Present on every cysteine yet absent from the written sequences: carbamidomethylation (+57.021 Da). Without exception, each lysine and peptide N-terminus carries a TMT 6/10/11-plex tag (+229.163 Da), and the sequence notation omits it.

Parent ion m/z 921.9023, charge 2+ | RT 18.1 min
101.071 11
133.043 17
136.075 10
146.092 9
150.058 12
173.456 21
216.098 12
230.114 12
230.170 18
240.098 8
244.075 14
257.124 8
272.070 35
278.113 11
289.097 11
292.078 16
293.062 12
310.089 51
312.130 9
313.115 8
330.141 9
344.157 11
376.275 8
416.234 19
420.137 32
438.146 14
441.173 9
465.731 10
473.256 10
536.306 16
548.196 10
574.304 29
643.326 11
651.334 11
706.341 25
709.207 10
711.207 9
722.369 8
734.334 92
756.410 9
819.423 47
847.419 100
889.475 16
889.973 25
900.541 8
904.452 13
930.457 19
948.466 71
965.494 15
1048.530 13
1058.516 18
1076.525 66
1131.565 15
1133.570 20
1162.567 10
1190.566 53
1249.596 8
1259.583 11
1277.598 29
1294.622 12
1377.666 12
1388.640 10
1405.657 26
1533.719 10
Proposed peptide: GEGTCITQNSQQCM
Confidence: 0.99
Modifications: only the fixed ones; Formula: C68[13C]4H120N21[15N]O28S3; Calculated monoisotopic mass: 1841.7909 Da; Error: -0.5 ppm; Explained intensity: 72%; Bonds covered: 12 of 13; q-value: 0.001; Species: Homo sapiens; Observed mass: 1841.790 Da; Peptide ends: one end was not made by the enzyme
Peak labels: 150.058 y1+; 310.089 y2+; 438.146 y3+; 416.234 b2+; 473.256 b3+; 574.304 b4+; 734.334 b5+; 847.419 b6+; 948.466 b7+; 1076.525 b8+; 1190.566 b9+; 1277.598 b10+; 1405.657 b11+; 1533.719 b12+; 292.078 y2-H2O+; 420.137 y3-H2O+; 548.196 y4-H2O+; 930.457 b7-H2O+; 1058.516 b8-H2O+; 1259.583 b10-H2O+; 1388.640 b11-NH3+; 706.341 a5+; 819.423 a6+; 1048.530 a8+; 1162.567 a9+; 1377.666 a11+; 216.098 internal-SQ; 230.114 internal-TQ; 257.124 internal-QQ; 289.097 internal-QC; 312.130 internal-QNS-H2O; 330.141 internal-QNS; 344.157 internal-TQN; 101.071 imm. Q; 133.043 imm. C(cam); 230.170 cleaved tag

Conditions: The analysed material came from Homo sapiens. Conditions of this sample: material: sperm from semen; clinical group: normal. The digest was prepared with trypsin. The peptide ions were fragmented by HCD; the mass spectrometer was Orbitrap Fusion.